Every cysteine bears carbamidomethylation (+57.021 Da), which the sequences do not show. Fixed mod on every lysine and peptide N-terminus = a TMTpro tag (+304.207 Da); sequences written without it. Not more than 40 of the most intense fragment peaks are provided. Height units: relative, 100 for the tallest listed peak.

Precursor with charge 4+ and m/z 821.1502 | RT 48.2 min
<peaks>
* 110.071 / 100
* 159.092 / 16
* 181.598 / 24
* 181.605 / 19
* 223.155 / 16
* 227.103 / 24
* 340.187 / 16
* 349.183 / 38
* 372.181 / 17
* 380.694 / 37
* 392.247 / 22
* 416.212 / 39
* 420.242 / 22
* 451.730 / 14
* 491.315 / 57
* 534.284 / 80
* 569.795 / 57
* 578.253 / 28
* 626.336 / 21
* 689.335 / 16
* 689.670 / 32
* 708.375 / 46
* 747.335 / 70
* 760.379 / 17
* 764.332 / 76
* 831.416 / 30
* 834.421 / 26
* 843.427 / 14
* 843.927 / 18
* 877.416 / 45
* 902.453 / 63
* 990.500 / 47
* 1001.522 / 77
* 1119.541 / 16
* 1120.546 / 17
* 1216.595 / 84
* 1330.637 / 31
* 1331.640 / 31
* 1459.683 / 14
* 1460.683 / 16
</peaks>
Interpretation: DNPEAAVHIFEGTHENPELIWNDSSR (secure)
Modifications: only the fixed ones
Molecular formula: C137[13C]7H214N38[15N]2O48
Precursor error: +0.2 ppm
Bonds covered: 18 of 25
Assigned peaks: [(110.071, "H immonium"), (159.092, "W immonium"), (227.103, "PE internal"), (340.187, "PEL internal"), (349.183, "y(3)"), (392.247, "a(1)"), (420.242, "b(1)"), (534.284, "b(2)"), (569.795, "b(8)^2"), (578.253, "y(5)"), (626.336, "b(9)^2"), (689.335, "b(16)^3"), (689.670, "b(16)^3 iso1"), (760.379, "b(4)"), (764.332, "y(6)"), (831.416, "b(5)"), (834.421, "b(13)-18^2"), (843.427, "b(13)^2"), (843.927, "b(13)^2 iso1"), (877.416, "y(7)"), (902.453, "b(6)"), (990.500, "y(8)"), (1001.522, "b(7)"), (1119.541, "y(9)"), (1120.546, "y(9) iso1"), (1216.595, "y(10)"), (1330.637, "y(11)"), (1331.640, "y(11) iso1"), (1459.683, "y(12)"), (1460.683, "y(12) iso1")]

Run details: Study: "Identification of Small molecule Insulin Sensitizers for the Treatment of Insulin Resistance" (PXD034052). The sample was sourced from Mus musculus. Experimental condition: multiplex: pooled TMTpro-16plex channels of mixed experimental conditions. The sample was digested using trypsin. Mass spectrometer Orbitrap Eclipse, fragmentation HCD.